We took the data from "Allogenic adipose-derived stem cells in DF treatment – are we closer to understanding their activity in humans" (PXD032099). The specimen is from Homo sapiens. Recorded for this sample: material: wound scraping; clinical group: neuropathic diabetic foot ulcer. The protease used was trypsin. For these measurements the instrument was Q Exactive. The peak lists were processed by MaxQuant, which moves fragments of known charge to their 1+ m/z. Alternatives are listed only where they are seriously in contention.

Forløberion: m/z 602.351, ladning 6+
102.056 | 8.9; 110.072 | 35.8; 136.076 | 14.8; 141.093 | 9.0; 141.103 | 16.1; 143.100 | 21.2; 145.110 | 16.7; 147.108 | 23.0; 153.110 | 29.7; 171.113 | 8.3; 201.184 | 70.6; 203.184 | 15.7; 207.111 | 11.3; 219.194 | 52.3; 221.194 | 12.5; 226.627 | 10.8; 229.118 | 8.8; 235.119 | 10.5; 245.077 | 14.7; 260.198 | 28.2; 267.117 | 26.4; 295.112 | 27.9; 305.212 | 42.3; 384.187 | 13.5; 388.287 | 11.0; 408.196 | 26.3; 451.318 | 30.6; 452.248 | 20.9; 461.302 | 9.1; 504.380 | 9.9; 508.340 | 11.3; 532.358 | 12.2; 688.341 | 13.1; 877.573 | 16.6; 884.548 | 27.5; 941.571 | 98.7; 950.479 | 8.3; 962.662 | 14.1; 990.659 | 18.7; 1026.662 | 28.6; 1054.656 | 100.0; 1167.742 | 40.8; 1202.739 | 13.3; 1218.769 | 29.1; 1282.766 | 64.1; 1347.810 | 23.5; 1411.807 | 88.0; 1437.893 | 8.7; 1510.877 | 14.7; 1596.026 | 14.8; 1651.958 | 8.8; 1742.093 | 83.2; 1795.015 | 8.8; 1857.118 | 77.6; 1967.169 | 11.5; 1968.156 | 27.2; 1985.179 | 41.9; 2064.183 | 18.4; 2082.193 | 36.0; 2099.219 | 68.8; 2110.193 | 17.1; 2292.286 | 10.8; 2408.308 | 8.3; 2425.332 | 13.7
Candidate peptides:
  [iTRAQ8plex]-M[Oxidation]K[iTRAQ8plex]VAQQEIK[iTRAQ8plex]ATVTVNTSDLGNK[iTRAQ8plex] as its M+1 isotope - 35%
  something unlisted - 65%
Fragment annotation: imm. E (102.056), whole tag (305.212), y1 (451.318), b1 (452.248), b2 (884.548), b4-CH4SO (990.659), a4 (1026.662), b4 (1054.656), b9-H2O (1967.169), b9-NH3 (1968.156)